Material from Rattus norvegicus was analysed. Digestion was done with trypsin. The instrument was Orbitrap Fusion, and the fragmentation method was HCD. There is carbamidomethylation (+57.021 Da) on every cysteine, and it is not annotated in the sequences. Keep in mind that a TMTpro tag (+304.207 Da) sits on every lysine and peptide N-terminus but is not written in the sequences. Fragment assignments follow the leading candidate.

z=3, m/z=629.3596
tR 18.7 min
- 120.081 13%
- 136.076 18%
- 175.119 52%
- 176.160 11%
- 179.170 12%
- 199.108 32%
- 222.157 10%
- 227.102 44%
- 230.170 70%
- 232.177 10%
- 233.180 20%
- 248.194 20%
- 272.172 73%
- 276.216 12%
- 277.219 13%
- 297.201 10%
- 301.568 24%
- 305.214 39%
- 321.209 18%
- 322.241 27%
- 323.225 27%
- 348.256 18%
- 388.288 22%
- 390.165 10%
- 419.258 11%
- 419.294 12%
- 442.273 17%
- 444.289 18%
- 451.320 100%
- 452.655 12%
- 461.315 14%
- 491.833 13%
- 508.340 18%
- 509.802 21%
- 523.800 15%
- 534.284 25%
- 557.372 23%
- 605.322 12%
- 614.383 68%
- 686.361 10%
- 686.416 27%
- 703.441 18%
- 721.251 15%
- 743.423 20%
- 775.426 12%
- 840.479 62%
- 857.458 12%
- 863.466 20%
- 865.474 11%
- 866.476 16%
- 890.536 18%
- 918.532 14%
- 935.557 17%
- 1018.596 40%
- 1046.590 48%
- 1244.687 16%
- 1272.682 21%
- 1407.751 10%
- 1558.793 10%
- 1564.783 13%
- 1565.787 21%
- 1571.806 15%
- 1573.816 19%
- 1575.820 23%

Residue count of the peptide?
Residue count: 10.

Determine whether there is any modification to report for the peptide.
None.

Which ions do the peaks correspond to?
- 136.08: immonium Y
- 305.21: tag ion
- 390.17: int PEY
- 451.32: y1
- 461.32: b1
- 523.80: b6^2
- 557.37: b2-NH3
- 614.38: y2
- 686.42: b3-NH3
- 703.44: b3
- 743.42: y3
- 840.48: y4
- 890.54: a5
- 918.53: b5
- 1018.60: a6
- 1046.59: b6
- 1244.69: a8
- 1272.68: b8
- 1407.75: y9-H2O

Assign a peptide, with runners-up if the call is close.
RLEQSQPEYK
Confidence: 0.99
Alternatives: n/a